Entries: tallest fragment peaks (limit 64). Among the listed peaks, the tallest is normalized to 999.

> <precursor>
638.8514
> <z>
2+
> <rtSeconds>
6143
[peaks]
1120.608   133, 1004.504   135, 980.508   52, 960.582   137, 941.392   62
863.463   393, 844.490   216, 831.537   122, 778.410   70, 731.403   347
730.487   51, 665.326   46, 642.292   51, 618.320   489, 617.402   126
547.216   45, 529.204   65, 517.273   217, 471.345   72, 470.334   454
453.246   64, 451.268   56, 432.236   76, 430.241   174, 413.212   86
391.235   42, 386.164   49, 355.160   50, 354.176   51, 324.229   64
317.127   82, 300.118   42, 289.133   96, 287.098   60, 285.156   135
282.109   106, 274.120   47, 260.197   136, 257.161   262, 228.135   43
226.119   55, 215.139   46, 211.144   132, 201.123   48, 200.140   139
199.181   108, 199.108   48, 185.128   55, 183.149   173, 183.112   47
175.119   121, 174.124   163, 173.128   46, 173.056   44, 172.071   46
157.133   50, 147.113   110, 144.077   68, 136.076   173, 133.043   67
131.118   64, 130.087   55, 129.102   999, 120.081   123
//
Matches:
  [Carbamidomethyl]-VC[Carbamidomethyl]ETLFPILK [90%]
Elemental formula: C59H97N13O16S; Calculated mass: 1275.6897 Da; Precursor error: -1.1 ppm; Cleavages seen: 8 of 9; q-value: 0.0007; Protein match: carbonyl reductase (NADPH) (GEV33_006520, A0A8J6HKG1); Protein positions: 1516-1525; Protein's organism: Tenebrio molitor; Residues whose order the peaks leave open: P7-I8
Peak assignments:
120.081 imm(F)
129.102 a1
130.087 y1-NH3
133.043 imm(C(cam))
147.113 y1
260.197 y2
289.133 a2
317.127 b2
324.229 internal-PIL
470.334 y4
529.204 b4-H2O
547.216 b4
617.402 y5
642.292 b5-H2O
730.487 y6
831.537 y7
960.582 y8
1120.608 y9

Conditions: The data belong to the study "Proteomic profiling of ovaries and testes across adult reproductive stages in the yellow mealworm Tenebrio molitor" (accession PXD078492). Species sampled: Tenebrio molitor. Experimental condition: material: ovary; time: 1 days post-eclosion. Peptides were produced with trypsin as the protease. Acquired on Q Exactive HF with HCD.